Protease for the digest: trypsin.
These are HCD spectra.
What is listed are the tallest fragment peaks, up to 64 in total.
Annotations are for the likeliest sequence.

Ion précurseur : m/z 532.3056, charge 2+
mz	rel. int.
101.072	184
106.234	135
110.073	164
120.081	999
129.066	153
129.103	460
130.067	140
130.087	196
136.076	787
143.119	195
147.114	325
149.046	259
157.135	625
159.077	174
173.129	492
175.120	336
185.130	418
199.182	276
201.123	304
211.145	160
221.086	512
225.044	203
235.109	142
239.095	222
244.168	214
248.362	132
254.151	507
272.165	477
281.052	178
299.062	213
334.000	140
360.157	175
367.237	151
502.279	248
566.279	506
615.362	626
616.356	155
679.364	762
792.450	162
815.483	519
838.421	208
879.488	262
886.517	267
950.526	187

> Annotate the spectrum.
175.120: y1 +R
566.279: y4 +FM[Oxidation]P
679.364: y5 +L
792.450: y6 +I
879.488: y7 +S
950.526: y8 +A
185.130: b2 +LA
272.165: b3 +S
502.279: y4-CH4SO
615.362: y5-CH4SO
815.483: y7-CH4SO
886.517: y8-CH4SO
254.151: b3-H2O
367.237: b4-H2O
157.135: a2
244.168: a3
159.077: int(AS)
173.129: int(SI-CO)
201.123: int(SI)
120.081: imm. F

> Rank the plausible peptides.
LASILFM[Oxidation]PR (0.99)

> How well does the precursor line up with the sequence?
With a calculated m/z of 532.3021, the error comes to +6.6 ppm.

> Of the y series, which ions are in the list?
y1, y4, y5, y6, y7 and y8.

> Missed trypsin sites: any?
No site was missed.